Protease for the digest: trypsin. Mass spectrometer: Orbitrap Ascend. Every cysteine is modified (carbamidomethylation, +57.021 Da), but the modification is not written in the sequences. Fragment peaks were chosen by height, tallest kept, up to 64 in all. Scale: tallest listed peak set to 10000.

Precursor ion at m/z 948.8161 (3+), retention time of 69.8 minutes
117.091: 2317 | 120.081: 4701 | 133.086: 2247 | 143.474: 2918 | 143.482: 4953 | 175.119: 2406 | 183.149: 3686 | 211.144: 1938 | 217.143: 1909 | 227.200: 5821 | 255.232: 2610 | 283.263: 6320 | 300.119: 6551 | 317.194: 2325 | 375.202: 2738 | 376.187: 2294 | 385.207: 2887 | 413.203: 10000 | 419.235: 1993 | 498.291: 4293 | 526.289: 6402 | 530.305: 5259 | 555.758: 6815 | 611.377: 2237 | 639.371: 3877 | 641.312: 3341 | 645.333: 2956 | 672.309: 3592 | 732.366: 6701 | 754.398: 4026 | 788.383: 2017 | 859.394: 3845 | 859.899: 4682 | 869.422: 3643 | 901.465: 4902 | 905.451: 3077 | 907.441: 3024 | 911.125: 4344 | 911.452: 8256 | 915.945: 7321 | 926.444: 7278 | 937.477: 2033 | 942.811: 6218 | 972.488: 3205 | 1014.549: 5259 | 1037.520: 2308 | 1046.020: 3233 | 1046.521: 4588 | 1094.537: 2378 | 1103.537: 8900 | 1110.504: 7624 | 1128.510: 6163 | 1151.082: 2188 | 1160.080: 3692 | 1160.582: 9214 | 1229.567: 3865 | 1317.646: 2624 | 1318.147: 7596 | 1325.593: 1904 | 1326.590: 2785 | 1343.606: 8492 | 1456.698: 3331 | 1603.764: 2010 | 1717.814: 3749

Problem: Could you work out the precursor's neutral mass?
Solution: 2843.426 Da, which is the difference m/z − 1.00728 multiplied by 3.

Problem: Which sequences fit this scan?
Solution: LPSDLLDFIINFINTW(+15.99)GHSDNVAAR
ID confidence: 90%

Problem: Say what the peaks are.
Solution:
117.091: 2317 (none) | 120.081: 4701 (Imm-F) | 133.086: 2247 (none) | 143.474: 2918 (none) | 143.482: 4953 (none) | 175.119: 2406 (y1) | 183.149: 3686 (a2) | 211.144: 1938 (b2) | 217.143: 1909 (none) | 227.200: 5821 (none) | 255.232: 2610 (none) | 283.263: 6320 (none) | 300.119: 6551 (internal PSD) | 317.194: 2325 (y3) | 375.202: 2738 (internal INF) | 376.187: 2294 (internal LDF) | 385.207: 2887 (a4) | 413.203: 10000 (b4) | 419.235: 1993 (none) | 498.291: 4293 (a5) | 526.289: 6402 (b5) | 530.305: 5259 (y5) | 555.758: 6815 (y10-H2O²⁺) | 611.377: 2237 (a6) | 639.371: 3877 (b6) | 641.312: 3341 (internal PSDLLD) | 645.333: 2956 (y6) | 672.309: 3592 (y12²⁺) | 732.366: 6701 (y7) | 754.398: 4026 (b7) | 788.383: 2017 (none) | 859.394: 3845 (none) | 859.899: 4682 (none) | 869.422: 3643 (y8) | 901.465: 4902 (b8) | 905.451: 3077 (none) | 907.441: 3024 (y16-NH3²⁺) | 911.125: 4344 (y24³⁺) | 911.452: 8256 (y24³⁺ 13C) | 915.945: 7321 (y16²⁺) | 926.444: 7278 (y9) | 937.477: 2033 (none) | 942.811: 6218 (p-H2O³⁺) | 972.488: 3205 (y17²⁺) | 1014.549: 5259 (b9) | 1037.520: 2308 (y18-NH3²⁺) | 1046.020: 3233 (y18²⁺) | 1046.521: 4588 (y18²⁺ 13C) | 1094.537: 2378 (y19-H2O²⁺) | 1103.537: 8900 (y19²⁺) | 1110.504: 7624 (y10-H2O) | 1128.510: 6163 (y10) | 1151.082: 2188 (y20-H2O²⁺) | 1160.080: 3692 (y20²⁺) | 1160.582: 9214 (y20²⁺ 13C) | 1229.567: 3865 (y11) | 1317.646: 2624 (y23²⁺) | 1318.147: 7596 (y23²⁺ 13C) | 1325.593: 1904 (y12-H2O) | 1326.590: 2785 (y12-NH3) | 1343.606: 8492 (y12) | 1456.698: 3331 (y13) | 1603.764: 2010 (y14) | 1717.814: 3749 (y15)